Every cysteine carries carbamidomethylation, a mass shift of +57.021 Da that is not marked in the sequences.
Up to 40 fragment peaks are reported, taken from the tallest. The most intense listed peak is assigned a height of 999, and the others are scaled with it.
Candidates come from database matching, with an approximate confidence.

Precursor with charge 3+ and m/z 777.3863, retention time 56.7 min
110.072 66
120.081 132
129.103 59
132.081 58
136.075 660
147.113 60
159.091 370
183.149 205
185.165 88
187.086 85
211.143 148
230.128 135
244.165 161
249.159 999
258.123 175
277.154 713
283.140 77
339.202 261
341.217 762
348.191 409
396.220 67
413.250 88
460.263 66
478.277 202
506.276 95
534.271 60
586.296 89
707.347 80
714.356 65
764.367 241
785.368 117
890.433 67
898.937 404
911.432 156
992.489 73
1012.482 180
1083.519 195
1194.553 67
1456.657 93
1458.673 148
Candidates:
1) YIAWPLQGW(kyn)QATFGGGDHPPK [0.85]
Modified residues: oxidation to kynurenine on W9; Elemental formula: C110H152N28O29; Calculated monoisotopic mass: 2329.1280 Da; Matched intensity: 91%; Bond coverage: 13 of 20; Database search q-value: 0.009; From protein: Glutathione S-transferase class-mu 26 kDa isozyme (P08515); Position in protein: 198-218; Neutral mass: 2329.137 Da
Annotated peaks:
| m/z | ion |
|---|---|
| 110.07 | imm(H) |
| 120.08 | imm(F) |
| 129.10 | y1-H2O |
| 136.08 | imm(Y) |
| 147.11 | y1 |
| 159.09 | imm(W) |
| 183.15 | internal-PL-CO |
| 211.14 | internal-PL |
| 230.13 | internal-AW-CO |
| 244.17 | y2 |
| 249.16 | a2 |
| 258.12 | internal-AW |
| 277.15 | b2 |
| 339.20 | internal-PLQ |
| 341.22 | y3 |
| 348.19 | b3 |
| 396.22 | internal-PLQG |
| 460.26 | y4-H2O |
| 478.28 | y4 |
| 506.28 | a4 |
| 534.27 | b4 |
| 586.30 | internal-PLQGW(kyn) |
| 707.35 | y7 |
| 714.36 | internal-PLQGW(kyn)Q |
| 764.37 | y8 |
| 898.94 | y17++ |
| 911.43 | y9 |
| 1012.48 | y10 |
| 1083.52 | y11 |
| 1194.55 | y12-NH3 |
| 1458.67 | y14 |

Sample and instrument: Cleaved with trypsin. Spectra were acquired by HCD fragmentation; the instrument was Q Exactive.